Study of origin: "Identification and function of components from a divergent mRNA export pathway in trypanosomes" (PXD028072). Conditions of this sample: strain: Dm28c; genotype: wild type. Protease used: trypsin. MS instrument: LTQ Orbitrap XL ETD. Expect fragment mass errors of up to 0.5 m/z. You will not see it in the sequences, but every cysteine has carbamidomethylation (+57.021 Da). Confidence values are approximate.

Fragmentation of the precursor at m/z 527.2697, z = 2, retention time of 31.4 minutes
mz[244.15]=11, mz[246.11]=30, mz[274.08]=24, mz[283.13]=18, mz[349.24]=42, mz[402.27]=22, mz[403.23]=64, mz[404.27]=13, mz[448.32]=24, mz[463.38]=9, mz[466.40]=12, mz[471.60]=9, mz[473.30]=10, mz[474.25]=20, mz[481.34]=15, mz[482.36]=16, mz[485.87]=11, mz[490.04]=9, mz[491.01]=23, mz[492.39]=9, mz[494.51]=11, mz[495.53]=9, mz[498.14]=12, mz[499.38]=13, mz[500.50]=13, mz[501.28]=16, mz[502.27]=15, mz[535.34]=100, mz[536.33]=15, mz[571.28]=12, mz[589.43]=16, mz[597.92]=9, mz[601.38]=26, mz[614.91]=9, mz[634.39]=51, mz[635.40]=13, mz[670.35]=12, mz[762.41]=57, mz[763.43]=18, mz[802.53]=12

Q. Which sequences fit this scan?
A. QYQVSVSSR - 99%

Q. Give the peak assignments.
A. 349.24 y3, 448.32 y4, 535.34 y5, 634.39 y6, 762.41 y7, 463.38 y8^2, 244.15 y2-H2O, 274.08 b2-H2O, 402.27 b3-H2O, 403.23 b3-NH3, 501.28 b4-H2O, 404.27 b3-NH3+i, 536.33 y5+i, 635.40 y6+i, 763.43 y7+i

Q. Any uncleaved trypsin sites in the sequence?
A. Missed sites: 0.

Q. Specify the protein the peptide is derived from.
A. Retrotransposon hot spot (RHS) protein (TCDM_06700, V5BBB7), residues 912 to 920 (shared; other genes: 4).